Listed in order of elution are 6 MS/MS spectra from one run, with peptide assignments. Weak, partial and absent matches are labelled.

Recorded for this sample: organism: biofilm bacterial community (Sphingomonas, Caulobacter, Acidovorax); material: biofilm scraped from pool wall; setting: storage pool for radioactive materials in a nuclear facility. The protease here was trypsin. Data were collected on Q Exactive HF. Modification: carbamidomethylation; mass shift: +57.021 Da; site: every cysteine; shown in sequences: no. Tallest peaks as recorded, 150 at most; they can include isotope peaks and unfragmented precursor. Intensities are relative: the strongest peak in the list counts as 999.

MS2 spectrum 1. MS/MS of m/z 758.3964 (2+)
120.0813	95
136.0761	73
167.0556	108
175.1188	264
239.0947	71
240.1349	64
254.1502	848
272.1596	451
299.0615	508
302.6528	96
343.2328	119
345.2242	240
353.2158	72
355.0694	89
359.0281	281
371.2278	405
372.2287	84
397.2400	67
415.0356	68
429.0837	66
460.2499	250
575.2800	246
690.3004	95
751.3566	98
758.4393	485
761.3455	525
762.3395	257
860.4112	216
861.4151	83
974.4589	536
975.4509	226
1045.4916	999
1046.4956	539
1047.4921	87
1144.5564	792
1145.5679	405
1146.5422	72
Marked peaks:
mz,ion
175.1188,y1 +R
345.2242,y3 +AV
460.2499,y4 +D
575.2800,y5 +D
690.3004,y6 +D
761.3455,y7 +A
860.4112,y8 +V
974.4589,y9 +N
1045.4916,y10 +A
1144.5564,y11 +V
272.1596,b3 +ASL
371.2278,b4 +V
254.1502,b3-18
353.2158,b4-18
343.2328,a4
372.2287,b4 isotope
861.4151,y8 isotope
1046.4956,y10 isotope
1047.4921,y10 2nd isotope
1145.5679,y11 isotope
Leading candidate: ASLVVANVADDDAVR via the M+1 peak
Probability correct: 0.99
Intensity explained: 73% | Backbone bonds with an ion: 11 of 14 | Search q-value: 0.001

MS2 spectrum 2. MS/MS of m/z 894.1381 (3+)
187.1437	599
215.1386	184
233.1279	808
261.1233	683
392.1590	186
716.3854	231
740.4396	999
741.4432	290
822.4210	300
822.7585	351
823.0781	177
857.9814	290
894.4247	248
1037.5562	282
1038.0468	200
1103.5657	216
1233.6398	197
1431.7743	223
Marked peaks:
mz,ion
740.4396,y7
1431.7743,y14
716.3854,y14^2
857.9814,y17^2 +GLI
1037.5562,y21^2
822.4210,y24^3 +PYM
215.1386,b2 +TL
187.1437,a2
233.1279,internal PY-28
261.1233,internal PY
741.4432,y7 isotope
822.7585,y24^3 isotope
Leading candidate: TLPYMGSNTGLIGANTYGKPVGQIAR via the M+1 peak
Probability correct: 0.60
Competing matches: anything else (0.40)

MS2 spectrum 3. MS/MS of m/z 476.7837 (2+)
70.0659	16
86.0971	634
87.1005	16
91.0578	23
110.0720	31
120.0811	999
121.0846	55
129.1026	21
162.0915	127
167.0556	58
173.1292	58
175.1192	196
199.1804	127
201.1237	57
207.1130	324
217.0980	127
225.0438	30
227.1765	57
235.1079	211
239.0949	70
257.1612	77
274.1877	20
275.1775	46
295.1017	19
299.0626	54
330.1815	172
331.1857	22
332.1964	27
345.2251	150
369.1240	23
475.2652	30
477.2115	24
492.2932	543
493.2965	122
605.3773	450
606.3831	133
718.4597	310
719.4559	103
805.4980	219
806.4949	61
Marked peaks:
mz,ion
175.1192,y1 +R
605.3773,y5
718.4597,y6 +I
805.4980,y7 +S
235.1079,b2 +FS
217.0980,b2-18
330.1815,b3-18
207.1130,a2
173.1292,internal SI-28
199.1804,internal IL-28
201.1237,internal SI
227.1765,internal IL
86.0971,L/I immonium
120.0811,F immonium
87.1005,L/I immonium isotope
121.0846,F immonium isotope
331.1857,b3-18 isotope
606.3831,y5 isotope
806.4949,y7 isotope
Leading candidate: FSIFGILR
Probability correct: 0.55
Competing matches: FSLFILGR (0.25); anything else (0.20)
More than one sequence is compatible with the scan.

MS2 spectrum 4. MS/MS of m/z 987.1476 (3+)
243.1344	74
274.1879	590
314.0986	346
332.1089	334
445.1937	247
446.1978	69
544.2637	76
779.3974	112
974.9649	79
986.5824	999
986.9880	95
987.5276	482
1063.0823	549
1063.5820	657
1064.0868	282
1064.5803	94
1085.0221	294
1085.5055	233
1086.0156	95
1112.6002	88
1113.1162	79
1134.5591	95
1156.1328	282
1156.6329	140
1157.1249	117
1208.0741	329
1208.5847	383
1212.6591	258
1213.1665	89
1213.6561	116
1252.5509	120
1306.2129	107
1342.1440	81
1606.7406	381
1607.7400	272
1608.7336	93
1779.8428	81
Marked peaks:
mz,ion
274.1879,y2 +VR
779.3974,y7
1252.5509,y11
1606.7406,y14 +PEK
974.9649,y18^2
1085.0221,y20^2 +GY
1134.5591,y21^2 +V
1208.0741,y22^2 +F
332.1089,b3 +DSE
445.1937,b4 +L
544.2637,b5 +V
314.0986,b3-18
243.1344,internal EL
446.1978,b4 isotope
1208.5847,y22^2 isotope
1607.7400,y14 isotope
1608.7336,y14 2nd isotope
Leading candidate: DSELVFVGYGITAPEKGWDDYAGVDVR via the M+1 peak
Probability correct: 0.90
Intensity explained: 44% | Backbone bonds with an ion: 10 of 26 | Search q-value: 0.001

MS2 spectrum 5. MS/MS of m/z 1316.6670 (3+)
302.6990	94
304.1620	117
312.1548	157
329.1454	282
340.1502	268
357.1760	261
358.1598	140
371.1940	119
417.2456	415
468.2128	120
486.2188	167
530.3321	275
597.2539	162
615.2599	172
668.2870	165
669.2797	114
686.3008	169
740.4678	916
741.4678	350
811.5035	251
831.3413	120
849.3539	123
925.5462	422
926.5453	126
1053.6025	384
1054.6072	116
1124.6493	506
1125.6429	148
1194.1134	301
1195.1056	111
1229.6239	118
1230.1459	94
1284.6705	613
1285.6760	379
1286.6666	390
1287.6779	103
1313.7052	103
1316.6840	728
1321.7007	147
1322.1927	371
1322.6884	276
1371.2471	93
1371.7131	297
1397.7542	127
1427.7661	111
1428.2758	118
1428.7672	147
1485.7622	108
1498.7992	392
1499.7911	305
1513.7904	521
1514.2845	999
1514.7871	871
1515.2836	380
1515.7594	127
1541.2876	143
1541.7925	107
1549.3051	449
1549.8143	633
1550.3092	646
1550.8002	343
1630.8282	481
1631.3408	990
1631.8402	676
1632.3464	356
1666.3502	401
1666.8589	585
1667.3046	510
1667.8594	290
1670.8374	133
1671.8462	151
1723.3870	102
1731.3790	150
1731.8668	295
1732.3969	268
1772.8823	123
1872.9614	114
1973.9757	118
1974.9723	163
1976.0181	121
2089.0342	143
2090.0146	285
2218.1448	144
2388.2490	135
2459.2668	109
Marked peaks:
mz,ion
304.1620,y2 +ER
417.2456,y3 +L
530.3321,y4 +I
740.4678,y6 +PI
811.5035,y7 +A
925.5462,y8 +N
1053.6025,y9 +Q
1124.6493,y10 +A
1284.6705,y11 +C
1397.7542,y12 +L
1498.7992,y13 +T
1670.8374,y15 +GD
1872.9614,y17 +TT
1973.9757,y18 +T
2089.0342,y19 +D
1194.1134,y22^2 +GLK
1229.6239,y23^2 +A
1321.7007,y25^2 +AL
1371.2471,y26^2 +V
1427.7661,y27^2 +I
1513.7904,y29^2 +GD
1549.3051,y30^2 +A
1630.8282,y31^2 +Y
1666.3502,y32^2 +A
358.1598,b3 +EDI
486.2188,b4 +Q
615.2599,b5 +E
686.3008,b6 +A
849.3539,b7 +Y
340.1502,b3-18
468.2128,b4-18
597.2539,b5-18
668.2870,b6-18
669.2797,b6-17
831.3413,b7-18
329.1454,internal QEA
357.1760,internal DIQ
371.1940,internal IQE
741.4678,y6 isotope
926.5453,y8 isotope
1054.6072,y9 isotope
1125.6429,y10 isotope
1285.6760,y11 isotope
1322.1927,y25^2 isotope
1322.6884,y25^2 2nd isotope
1428.2758,y27^2 isotope
1428.7672,y27^2 2nd isotope
1499.7911,y13 isotope
1514.2845,y29^2 isotope
1514.7871,y29^2 2nd isotope
1515.2836,y29^2 3rd isotope
1549.8143,y30^2 isotope
1550.3092,y30^2 2nd isotope
1550.8002,y30^2 3rd isotope
1631.3408,y31^2 isotope
1631.8402,y31^2 2nd isotope
1632.3464,y31^2 3rd isotope
1666.8589,y32^2 isotope
1671.8462,y15 isotope
1974.9723,y18 isotope
Leading candidate: EDIQEAYAGDIVALAGLKDTTTGDTLCAQNAPIILER via the M+2 peak
Probability correct: 0.99
Intensity explained: 79% | Backbone bonds with an ion: 26 of 36 | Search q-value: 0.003

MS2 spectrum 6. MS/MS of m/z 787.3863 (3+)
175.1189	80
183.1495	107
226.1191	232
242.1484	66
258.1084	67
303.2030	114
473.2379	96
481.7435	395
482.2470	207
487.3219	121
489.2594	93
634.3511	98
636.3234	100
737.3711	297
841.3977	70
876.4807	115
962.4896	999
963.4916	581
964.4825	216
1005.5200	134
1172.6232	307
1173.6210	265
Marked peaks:
mz,ion
175.1189,y1 +R
489.2594,y3 +WQ
636.3234,y4 +F
737.3711,y5 +T
962.4896,y7 +PQ
481.7435,y7^2
1172.6232,y9 +PL
258.1084,b3 +AGE
473.2379,y7-17^2
226.1191,internal PQ
482.2470,y7^2 isotope
963.4916,y7 isotope
1173.6210,y9 isotope
Leading candidate: AGEGFYSSLGFAPLPQTFWQR via the M+1 peak
Probability correct: 0.90
Intensity explained: 78% | Backbone bonds with an ion: 7 of 20 | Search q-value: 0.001